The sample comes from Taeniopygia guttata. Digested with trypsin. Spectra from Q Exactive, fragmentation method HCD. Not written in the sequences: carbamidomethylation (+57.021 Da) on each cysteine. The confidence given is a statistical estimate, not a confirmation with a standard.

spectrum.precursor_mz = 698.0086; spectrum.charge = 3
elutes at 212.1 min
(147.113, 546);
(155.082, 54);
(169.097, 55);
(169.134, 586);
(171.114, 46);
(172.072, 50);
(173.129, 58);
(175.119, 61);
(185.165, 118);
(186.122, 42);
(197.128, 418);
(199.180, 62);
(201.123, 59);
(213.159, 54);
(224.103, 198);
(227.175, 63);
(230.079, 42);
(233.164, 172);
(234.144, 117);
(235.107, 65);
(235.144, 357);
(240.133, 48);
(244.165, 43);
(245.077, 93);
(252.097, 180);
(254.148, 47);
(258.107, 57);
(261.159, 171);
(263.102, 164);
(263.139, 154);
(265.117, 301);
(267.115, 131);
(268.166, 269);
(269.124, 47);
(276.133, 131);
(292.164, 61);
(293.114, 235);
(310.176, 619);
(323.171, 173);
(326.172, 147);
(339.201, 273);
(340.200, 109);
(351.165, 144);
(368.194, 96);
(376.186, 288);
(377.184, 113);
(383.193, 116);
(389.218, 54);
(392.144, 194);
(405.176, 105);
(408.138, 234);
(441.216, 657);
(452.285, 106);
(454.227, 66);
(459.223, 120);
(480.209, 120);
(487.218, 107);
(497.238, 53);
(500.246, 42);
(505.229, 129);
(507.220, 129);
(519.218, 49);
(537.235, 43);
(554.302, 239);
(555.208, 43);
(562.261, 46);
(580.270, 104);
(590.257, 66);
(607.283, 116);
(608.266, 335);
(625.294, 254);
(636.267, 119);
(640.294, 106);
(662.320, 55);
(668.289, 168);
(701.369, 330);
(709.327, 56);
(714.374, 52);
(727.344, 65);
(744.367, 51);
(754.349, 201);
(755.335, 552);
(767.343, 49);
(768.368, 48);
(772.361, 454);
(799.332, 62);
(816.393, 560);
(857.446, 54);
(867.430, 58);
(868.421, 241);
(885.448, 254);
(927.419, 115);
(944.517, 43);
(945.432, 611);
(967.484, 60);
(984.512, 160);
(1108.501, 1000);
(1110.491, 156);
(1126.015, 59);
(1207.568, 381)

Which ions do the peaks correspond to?
147.113 (y1) | 310.176 (y2) | 441.216 (y3) | 554.302 (y4) | 701.369 (y5) | 816.393 (y6) | 945.432 (y7) | 1108.501 (y8) | 1207.568 (y9) | 172.072 (b2) | 269.124 (b3) | 368.194 (b4) | 497.238 (b5) | 625.294 (b7) | 772.361 (b8) | 885.448 (b9) | 984.512 (b10) | 292.164 (y2-H2O) | 927.419 (y7-H2O) | 252.097 (b3-NH3) | 351.165 (b4-NH3) | 480.209 (b5-NH3) | 537.235 (b6-NH3) | 607.283 (b7-H2O) | 608.266 (b7-NH3) | 754.349 (b8-H2O) | 755.335 (b8-NH3) | 867.430 (b9-H2O) | 868.421 (b9-NH3) | 967.484 (b10-NH3) | 340.200 (a4) | 744.367 (a8) | 857.446 (a9) | 155.082 (internal GP) | 169.134 (internal PV-CO) | 185.165 (internal IV-CO) | 197.128 (internal PV) | 213.159 (internal IV) | 233.164 (internal FI-CO) | 235.107 (internal DF-CO) | 235.144 (internal VY-CO) | 245.077 (internal ED) | 254.148 (internal GPV) | 258.107 (internal EGA) | 261.159 (internal FI) | 263.102 (internal DF) | 263.139 (internal VY) | 265.117 (internal YE-CO) | 276.133 (internal GAF) | 293.114 (internal YE) | 326.172 (internal PVE) | 376.186 (internal DFL) | 383.193 (internal GPVE) | 389.218 (internal GAFI) | 392.144 (internal EDF) | 405.176 (internal EGAF) | 408.138 (internal YED) | 454.227 (internal PVEGA) | 505.229 (internal EDFL) | 555.208 (internal YEDF)

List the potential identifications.
NGPVEGAFIVYEDFLMYK
Estimated confidence: 0.99
Close rivals: none in contention

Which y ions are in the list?
y1, y2, y3, y4, y5, y6, y7, y8 and y9.

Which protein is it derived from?
Cathepsin B (CTSB, A0A674H9J9), residues 332 to 349.